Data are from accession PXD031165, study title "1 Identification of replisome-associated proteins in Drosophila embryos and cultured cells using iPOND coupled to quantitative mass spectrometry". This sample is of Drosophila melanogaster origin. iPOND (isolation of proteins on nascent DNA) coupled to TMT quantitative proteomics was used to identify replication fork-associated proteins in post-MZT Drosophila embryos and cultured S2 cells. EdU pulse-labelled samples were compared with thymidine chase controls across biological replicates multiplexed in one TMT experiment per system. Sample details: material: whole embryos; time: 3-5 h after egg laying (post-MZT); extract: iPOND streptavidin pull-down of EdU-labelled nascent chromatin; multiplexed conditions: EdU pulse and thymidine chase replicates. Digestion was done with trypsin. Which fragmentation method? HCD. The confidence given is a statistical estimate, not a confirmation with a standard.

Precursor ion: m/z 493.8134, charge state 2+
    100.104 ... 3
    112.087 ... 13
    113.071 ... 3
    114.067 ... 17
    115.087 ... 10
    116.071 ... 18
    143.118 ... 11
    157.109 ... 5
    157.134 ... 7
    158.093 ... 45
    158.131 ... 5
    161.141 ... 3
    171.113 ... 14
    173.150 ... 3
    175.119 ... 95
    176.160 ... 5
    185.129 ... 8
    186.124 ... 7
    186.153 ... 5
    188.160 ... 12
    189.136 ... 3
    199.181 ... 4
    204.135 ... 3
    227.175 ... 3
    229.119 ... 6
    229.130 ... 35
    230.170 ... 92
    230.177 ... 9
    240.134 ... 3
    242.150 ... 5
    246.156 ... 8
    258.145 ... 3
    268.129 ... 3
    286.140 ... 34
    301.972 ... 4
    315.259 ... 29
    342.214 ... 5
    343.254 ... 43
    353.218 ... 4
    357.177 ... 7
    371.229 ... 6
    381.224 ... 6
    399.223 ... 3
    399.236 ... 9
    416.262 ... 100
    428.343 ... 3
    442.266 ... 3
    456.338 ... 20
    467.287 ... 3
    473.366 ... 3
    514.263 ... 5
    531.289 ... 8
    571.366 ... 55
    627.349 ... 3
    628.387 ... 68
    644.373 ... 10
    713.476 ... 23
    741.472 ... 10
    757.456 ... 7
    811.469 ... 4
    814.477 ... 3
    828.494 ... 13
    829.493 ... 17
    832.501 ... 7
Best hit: (+229.16)-LLDGLAR (prob. 99%)
Modifications: a TMT 6/10/11-plex tag on the N-terminus | Precursor error: -0.1 ppm | Matched intensity: 79% | Backbone bonds with an ion: 6 of 6 | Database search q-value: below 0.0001 | Species: Drosophila melanogaster | Precursor neutral mass: 985.612 Da | Stretches of unproven order: none
Annotation: {"y1": 175.119, "y2": 246.156, "y4": 416.262, "y5": 531.289, "y6": 644.373, "b1": 343.254, "b2": 456.338, "b3": 571.366, "b4": 628.387, "b5": 741.472, "y1-H2O": 157.109, "y1-NH3": 158.093, "y2-NH3": 229.130, "y3-NH3": 342.214, "y4-NH3": 399.236, "y5-NH3": 514.263, "y6-NH3": 627.349, "a1": 315.259, "a2": 428.343, "a5": 713.476, "int. GL-CO": 143.118, "int. LA-CO": 157.134, "int. GL": 171.113, "int. LA": 185.129, "int. LD": 229.119, "int. GLA": 242.150, "int. LDG": 286.140, "int. DGLA": 357.177, "int. LDGL": 399.223, "imm R-NH3": 112.087, "tag ion": 230.170}